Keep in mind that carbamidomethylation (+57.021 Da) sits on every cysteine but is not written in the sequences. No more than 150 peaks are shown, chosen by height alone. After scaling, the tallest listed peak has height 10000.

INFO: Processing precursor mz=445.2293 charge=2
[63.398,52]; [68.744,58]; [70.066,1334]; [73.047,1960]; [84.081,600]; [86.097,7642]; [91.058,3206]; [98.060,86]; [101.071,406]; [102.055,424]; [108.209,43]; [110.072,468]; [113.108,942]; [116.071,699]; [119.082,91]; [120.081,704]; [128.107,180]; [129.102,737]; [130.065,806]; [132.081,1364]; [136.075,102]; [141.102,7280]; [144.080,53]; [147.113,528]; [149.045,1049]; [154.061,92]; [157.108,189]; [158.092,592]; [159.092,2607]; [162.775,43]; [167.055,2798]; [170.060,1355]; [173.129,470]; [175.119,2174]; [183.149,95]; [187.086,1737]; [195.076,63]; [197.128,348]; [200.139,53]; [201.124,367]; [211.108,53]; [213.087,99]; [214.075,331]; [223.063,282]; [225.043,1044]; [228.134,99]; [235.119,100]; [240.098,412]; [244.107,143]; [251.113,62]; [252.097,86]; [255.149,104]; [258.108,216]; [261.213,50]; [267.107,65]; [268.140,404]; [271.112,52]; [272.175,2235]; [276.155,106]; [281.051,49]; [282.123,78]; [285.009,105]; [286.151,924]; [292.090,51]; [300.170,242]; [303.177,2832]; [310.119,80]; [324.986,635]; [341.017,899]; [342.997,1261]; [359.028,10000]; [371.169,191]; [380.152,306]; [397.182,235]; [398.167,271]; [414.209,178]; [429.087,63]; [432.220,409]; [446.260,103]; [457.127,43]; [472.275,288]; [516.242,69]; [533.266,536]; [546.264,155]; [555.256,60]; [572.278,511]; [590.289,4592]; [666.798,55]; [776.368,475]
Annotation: 175.12 (y1 +R) | 303.18 (y2 +Q) | 432.22 (y3 +E) | 533.27 (y4 +T) | 590.29 (y5 +G) | 776.37 (y6 +W) | 300.17 (b2 +LW) | 157.11 (y1-H2O) | 158.09 (y1-NH3) | 286.15 (y2-NH3) | 414.21 (y3-H2O) | 516.24 (y4-NH3) | 572.28 (y5-H2O) | 272.18 (a2) | 86.10 (imm L/I) | 101.07 (imm Q) | 102.06 (imm E) | 159.09 (imm W)
Candidates, best first: {"LWGTEQR": "secure, 99%"}
PTMs: none; Share of listed intensity explained: 36%; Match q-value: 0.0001; From protein: Aldehyde reductase YPR1 (YPR1, Q12458); Observed mass: 888.444 Da; Residues whose order the peaks leave open: none

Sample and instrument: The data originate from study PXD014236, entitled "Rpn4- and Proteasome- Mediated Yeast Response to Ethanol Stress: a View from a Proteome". The sample material stems from Saccharomyces cerevisiae. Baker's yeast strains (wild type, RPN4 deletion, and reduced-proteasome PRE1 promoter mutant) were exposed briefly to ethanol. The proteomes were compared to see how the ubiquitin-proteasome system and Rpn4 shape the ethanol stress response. Recorded for this sample: medium: YPD. Enzymatic digestion was performed using trypsin. Instrument = Q Exactive HF.